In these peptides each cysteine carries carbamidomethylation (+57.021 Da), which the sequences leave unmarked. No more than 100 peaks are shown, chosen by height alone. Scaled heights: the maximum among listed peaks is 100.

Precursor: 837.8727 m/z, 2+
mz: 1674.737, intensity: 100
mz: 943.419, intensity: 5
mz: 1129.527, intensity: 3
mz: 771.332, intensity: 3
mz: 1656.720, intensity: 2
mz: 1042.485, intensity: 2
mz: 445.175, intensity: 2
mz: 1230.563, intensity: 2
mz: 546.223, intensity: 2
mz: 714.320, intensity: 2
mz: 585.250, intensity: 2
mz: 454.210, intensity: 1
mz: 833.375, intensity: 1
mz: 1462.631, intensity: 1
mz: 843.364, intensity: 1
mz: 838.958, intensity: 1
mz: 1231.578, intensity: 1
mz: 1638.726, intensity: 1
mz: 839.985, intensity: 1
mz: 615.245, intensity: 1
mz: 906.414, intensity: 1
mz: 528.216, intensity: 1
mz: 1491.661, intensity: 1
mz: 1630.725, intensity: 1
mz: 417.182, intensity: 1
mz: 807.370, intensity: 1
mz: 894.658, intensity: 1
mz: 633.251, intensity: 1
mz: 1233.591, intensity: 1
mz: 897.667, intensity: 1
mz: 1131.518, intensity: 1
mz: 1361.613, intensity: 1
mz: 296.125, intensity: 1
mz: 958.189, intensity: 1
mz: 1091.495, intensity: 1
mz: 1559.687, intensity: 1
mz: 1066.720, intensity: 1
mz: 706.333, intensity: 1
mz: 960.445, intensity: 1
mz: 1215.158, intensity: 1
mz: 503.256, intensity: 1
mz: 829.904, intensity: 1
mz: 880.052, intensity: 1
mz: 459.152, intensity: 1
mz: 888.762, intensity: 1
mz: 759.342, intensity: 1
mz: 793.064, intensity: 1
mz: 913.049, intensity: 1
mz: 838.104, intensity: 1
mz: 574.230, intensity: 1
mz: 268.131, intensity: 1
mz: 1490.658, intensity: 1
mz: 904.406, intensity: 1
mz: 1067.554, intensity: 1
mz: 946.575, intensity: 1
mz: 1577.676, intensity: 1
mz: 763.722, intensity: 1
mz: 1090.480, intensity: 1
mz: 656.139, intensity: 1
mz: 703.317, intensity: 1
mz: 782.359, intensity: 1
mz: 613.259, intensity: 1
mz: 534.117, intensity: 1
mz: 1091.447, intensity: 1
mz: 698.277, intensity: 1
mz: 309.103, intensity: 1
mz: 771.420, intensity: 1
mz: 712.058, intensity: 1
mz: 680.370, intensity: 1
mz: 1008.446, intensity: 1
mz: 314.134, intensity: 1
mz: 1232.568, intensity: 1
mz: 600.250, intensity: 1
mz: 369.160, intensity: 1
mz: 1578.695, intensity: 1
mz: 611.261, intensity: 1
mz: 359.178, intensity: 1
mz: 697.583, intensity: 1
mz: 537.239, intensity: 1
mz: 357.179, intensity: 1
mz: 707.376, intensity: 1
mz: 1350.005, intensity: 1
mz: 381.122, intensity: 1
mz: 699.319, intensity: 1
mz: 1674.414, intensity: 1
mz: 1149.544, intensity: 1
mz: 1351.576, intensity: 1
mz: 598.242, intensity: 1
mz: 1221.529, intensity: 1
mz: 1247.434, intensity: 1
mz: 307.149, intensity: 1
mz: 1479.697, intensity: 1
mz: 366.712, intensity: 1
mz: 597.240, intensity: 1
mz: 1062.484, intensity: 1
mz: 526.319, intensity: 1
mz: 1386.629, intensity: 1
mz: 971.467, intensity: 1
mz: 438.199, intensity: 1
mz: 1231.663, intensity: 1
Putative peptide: PSEMTSVTAWMFCK (99%)
PTMs: only the fixed ones | Molecular formula: C73H111N17O22S3 | Monoisotopic mass: 1673.7252 Da | Precursor error: +3.4 ppm | Intensity explained: 81% | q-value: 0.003 | Protein match: 2-aminomuconic semialdehyde dehydrogenase (Aldh8a1, Q8BH00) | Residues: 179-192 | Residues whose order the peaks leave open: F12-K14
Identified fragments:
296.13 b3-18
314.13 b3
417.18 a4
445.18 b4
454.21 y3
528.22 b5-18
546.22 b5
585.25 y4
615.25 b6-18
633.25 b6
714.32 b7-18
771.33 y5
833.38 b8
904.41 b9
943.42 y7
1042.49 y8
1090.48 b10
1129.53 y9
1221.53 b11
1230.56 y10
1361.61 y11
1490.66 y12
1559.69 y13-18
1577.68 y13
1674.74 p

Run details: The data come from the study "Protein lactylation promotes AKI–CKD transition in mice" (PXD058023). Source species: Mus musculus. Sample details: material: kidney. Digestion protease: trypsin. The peptides were measured on timsTOF Pro. The software merged each recognised isotope cluster into one peak at charge 1.